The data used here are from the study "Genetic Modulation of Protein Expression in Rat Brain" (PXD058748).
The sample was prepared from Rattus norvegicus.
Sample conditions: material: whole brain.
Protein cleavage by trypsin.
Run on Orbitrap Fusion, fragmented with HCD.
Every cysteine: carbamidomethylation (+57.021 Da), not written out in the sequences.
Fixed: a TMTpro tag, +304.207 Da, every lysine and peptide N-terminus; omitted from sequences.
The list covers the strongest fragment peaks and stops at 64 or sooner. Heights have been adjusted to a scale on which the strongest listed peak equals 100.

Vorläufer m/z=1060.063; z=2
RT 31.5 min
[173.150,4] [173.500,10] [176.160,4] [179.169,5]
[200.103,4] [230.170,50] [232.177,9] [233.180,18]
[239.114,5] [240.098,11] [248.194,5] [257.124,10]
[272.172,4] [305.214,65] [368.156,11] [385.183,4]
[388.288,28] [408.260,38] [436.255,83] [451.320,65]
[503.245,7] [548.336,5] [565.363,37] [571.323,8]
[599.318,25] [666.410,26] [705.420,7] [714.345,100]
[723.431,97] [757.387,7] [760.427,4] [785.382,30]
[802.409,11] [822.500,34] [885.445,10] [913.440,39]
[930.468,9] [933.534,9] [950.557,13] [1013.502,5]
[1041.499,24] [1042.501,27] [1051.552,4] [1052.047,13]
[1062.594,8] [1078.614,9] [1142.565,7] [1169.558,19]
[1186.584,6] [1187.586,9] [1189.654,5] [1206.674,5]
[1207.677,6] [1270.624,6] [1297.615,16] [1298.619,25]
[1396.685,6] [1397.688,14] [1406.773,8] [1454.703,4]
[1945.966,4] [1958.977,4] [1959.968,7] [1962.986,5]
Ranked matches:
1) MYDAQQQQVGTNK: 99%
Calculated monoisotopic mass: 2118.1025 Da
Explained intensity: 73%
Cleavages seen: 12 of 12
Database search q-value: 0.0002
Source protein: Prolow-density lipoprotein receptor-related protein 1 (Lrp1, G3V928)
Protein positions: 795-807
Identified fragments:
mz,ion
200.103,internal-AQ
257.124,internal-QQ
305.214,tag ion
385.183,internal-QQQ
408.260,a1+
436.255,b1+
451.320,y1+
548.336,y2-NH3+
565.363,y2+
571.323,a2+
599.318,b2+
666.410,y3+
705.420,y4-H2O+
714.345,b3+
723.431,y4+
757.387,a4+
785.382,b4+
822.500,y5+
885.445,a5+
913.440,b5+
933.534,y6-NH3+
950.557,y6+
1013.502,a6+
1041.499,b6+
1042.501,b6+ isotope
1051.552,precursor-NH3++
1078.614,y7+
1169.558,b7+
1189.654,y8-NH3+
1206.674,y8+
1207.677,y8+ isotope
1297.615,b8+
1396.685,b9+